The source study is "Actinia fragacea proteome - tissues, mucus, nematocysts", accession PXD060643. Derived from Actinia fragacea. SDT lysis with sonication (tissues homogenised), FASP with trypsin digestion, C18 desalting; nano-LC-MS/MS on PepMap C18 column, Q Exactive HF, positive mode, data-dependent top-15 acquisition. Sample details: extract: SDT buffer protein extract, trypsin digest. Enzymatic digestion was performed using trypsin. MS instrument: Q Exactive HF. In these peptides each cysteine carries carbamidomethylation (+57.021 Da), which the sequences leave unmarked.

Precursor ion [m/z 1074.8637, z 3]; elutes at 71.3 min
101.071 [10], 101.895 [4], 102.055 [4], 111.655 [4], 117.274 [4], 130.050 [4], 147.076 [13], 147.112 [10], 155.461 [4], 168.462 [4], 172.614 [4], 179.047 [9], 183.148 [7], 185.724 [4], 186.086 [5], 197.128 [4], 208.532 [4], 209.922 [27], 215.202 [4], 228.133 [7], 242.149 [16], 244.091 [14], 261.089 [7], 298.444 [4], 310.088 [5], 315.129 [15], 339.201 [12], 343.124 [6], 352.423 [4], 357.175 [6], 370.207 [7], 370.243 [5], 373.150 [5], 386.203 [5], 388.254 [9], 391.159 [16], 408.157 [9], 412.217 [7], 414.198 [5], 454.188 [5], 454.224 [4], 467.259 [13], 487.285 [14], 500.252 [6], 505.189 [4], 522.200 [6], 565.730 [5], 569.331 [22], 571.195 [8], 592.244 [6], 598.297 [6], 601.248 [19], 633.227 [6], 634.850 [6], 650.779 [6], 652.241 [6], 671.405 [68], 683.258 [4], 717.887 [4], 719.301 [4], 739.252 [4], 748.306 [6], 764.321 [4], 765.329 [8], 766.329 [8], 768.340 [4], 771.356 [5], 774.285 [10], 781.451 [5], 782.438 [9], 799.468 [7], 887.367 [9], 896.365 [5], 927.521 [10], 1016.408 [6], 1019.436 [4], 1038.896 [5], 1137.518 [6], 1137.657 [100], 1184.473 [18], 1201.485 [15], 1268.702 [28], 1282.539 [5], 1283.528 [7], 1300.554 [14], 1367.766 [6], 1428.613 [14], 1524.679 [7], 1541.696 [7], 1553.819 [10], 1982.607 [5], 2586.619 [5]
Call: QGDSEAADLENAVQLQGEVMPIQQPSVQIK
Confidence: 90%
Competing matches: none close
PTMs: none | Theoretical neutral mass: 3221.5874 Da | Mass error: -5.6 ppm | From protein: 60S ribosomal protein L13 (LOC116297837, A0A6P8I3C7) | Order not fixed by the main ion series: Q1-G2, D3-D8, N11-A12, G17-E18, P21-I22, P25-V27, Q28-I29
Assigned peaks: y1 at 147.112 | y3 at 388.254 | y6 at 671.405 | y7 at 799.468 | y8 at 927.521 | y10 at 1137.657 | y10(2+) at 569.331 | y11 at 1268.702 | y11(2+) at 634.850 | y12 at 1367.766 | y14 at 1553.819 | b2 at 186.086 | b8 at 774.285 | b9 at 887.367 | b10 at 1016.408 | b12 at 1201.485 | b13 at 1300.554 | b14 at 1428.613 | b15 at 1541.696 | y3-H2O at 370.243 | y7-H2O at 781.451 | y7-NH3 at 782.438 | b6-NH3 at 571.195 | b12-NH3 at 1184.473 | b13-H2O at 1282.539 | b13-NH3 at 1283.528 | b15-NH3 at 1524.679 | a1 at 101.071 | int(VQ) at 228.133 | int(QL) at 242.149 | int(EN) at 244.091 | int(ENA) at 315.129 | int(PIQ) at 339.201 | int(LEN) at 357.175 | int(QLQ) at 370.207 | int(QPSV) at 412.217 | int(ENAV) at 414.198 | int(PIQQ) at 467.259 | imm E at 102.055